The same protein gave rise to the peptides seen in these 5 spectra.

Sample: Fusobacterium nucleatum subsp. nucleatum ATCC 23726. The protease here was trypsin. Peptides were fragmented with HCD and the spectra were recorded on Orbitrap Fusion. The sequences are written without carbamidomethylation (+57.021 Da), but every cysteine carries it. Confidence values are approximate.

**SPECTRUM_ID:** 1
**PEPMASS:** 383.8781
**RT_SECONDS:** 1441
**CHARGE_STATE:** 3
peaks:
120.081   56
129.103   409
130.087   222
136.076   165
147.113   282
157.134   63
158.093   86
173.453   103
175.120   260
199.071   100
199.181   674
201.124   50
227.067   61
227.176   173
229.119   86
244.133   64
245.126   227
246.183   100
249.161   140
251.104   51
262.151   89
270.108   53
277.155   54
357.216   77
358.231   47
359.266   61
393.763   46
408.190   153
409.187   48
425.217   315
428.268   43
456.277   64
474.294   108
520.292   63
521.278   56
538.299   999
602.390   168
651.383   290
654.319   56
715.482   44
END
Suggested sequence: M[+15.9949]TDAIKDLVK, high, 99%
Peak labels: 147.113: y1 | 246.183: y2 | 359.266: y3 | 474.294: y4 | 602.390: y5 | 715.482: y6 | 393.763: y7++ | 129.103: y1-H2O | 130.087: y1-NH3 | 456.277: y4-H2O

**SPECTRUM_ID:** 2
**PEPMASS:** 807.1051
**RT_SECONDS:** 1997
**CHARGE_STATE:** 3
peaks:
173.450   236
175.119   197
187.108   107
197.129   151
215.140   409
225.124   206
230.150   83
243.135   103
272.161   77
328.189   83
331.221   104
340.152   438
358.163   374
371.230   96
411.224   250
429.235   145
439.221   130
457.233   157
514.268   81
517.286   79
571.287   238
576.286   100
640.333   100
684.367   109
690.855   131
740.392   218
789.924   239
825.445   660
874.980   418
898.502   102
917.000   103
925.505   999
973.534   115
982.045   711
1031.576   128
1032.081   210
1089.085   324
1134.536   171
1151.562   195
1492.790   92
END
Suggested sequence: ELDVLTVAVVTKPFNFEGERR, high, 99%
Peak labels: 175.119: y1 | 331.221: y2 | 517.286: y4 | 1151.562: y9 | 576.286: y9++ | 640.333: y10++ | 690.855: y11++ | 740.392: y12++ | 789.924: y13++ | 825.445: y14++ | 874.980: y15++ | 925.505: y16++ | 982.045: y17++ | 1031.576: y18++ | 1089.085: y19++ | 243.135: b2 | 358.163: b3 | 457.233: b4 | 1134.536: y9-NH3 | 917.000: y16-NH3++ | 973.534: y17-NH3++ | 225.124: b2-H2O | 340.152: b3-H2O | 439.221: b4-H2O | 215.140: a2 | 429.235: a4 | 230.150: internal TK | 272.161: internal TVA | 328.189: internal LDV | 371.230: internal TVAV | 1032.081: y18++ M+1

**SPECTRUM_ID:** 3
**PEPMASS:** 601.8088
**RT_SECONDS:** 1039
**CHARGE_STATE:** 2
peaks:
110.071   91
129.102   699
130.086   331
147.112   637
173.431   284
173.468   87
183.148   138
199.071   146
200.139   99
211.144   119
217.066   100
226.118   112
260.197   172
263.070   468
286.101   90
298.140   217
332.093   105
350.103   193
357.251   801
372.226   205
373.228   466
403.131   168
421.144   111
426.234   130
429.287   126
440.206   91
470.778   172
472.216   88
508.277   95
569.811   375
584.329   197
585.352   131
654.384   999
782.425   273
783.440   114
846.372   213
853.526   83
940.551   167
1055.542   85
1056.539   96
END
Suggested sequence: M[+15.9949]DSAKPAEPLK, high, 99%
Peak labels: 147.112: y1 | 260.197: y2 | 357.251: y3 | 654.384: y6 | 853.526: y8 | 940.551: y9 | 470.778: y9++ | 263.070: b2 | 350.103: b3 | 421.144: b4 | 846.372: b8 | 472.216: b9++ | 129.102: y1-H2O | 130.086: y1-NH3 | 199.071: b2-CH4SO | 332.093: b3-H2O | 403.131: b4-H2O | 569.811: p-CH4SO++ | 183.148: internal PL-CO | 200.139: internal AK | 211.144: internal PL | 298.140: internal PAE | 426.234: internal KPAE | 508.277: internal PAEPL

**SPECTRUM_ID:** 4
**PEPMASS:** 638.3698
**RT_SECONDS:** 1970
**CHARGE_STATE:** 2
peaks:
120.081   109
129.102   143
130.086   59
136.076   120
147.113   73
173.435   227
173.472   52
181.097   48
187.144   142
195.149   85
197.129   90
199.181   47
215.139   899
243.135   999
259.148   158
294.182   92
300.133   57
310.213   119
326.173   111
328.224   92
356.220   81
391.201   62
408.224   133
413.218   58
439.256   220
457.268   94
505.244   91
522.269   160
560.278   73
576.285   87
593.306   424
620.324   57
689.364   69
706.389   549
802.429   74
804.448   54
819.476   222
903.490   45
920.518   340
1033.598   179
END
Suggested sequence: IEITIIANNFK, high, 99%
Peak labels: 147.113: y1 | 294.182: y2 | 408.224: y3 | 522.269: y4 | 593.306: y5 | 706.389: y6 | 819.476: y7 | 920.518: y8 | 1033.598: y9 | 243.135: b2 | 356.220: b3 | 457.268: b4 | 129.102: y1-H2O | 130.086: y1-NH3 | 391.201: y3-NH3 | 505.244: y4-NH3 | 576.285: y5-NH3 | 689.364: y6-NH3 | 903.490: y8-NH3 | 439.256: b4-H2O | 215.139: a2 | 328.224: a3 | 300.133: internal ANN | 413.218: internal IANN | 120.081: imm. F

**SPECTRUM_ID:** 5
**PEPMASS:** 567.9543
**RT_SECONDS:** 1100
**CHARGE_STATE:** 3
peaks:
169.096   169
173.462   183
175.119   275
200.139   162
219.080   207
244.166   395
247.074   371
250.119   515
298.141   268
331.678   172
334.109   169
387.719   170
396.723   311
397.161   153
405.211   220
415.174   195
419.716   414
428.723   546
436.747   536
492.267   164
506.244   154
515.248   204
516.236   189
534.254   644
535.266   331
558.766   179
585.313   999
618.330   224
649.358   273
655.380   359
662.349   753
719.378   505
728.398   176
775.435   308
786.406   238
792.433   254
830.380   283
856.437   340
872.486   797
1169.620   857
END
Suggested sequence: MDSAKPAEPLKETER, high, 99%
Peak labels: 175.119: y1 | 405.211: y3 | 534.254: y4 | 662.349: y5 | 331.678: y5++ | 775.435: y6 | 872.486: y7 | 436.747: y7++ | 1169.620: y10 | 585.313: y10++ | 649.358: y11++ | 728.398: y13++ | 247.074: b2 | 334.109: b3 | 830.380: b8 | 492.267: y8-H2O++ | 219.080: a2 | 169.096: internal PA | 200.139: internal AK | 298.141: internal PAE
Probably co-isolated: NYHTLM[+15.9949]NPK [z=2] - 244.166: y2 | 415.174: b3 | 618.330: y5 | 719.378: y6 | 856.437: y7

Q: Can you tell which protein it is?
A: Cell division protein FtsZ (ftsZ, D5RBA6).

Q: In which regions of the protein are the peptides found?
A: MTDAIKDLVK (1-10), ELDVLTVAVVTKPFNFEGERR (120-140), IEITIIANNFK (304-314), MDSAKPAEPLK (327-337), MDSAKPAEPLKETER (327-341).

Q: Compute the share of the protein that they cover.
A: They cover 57 of 360 residues (16%).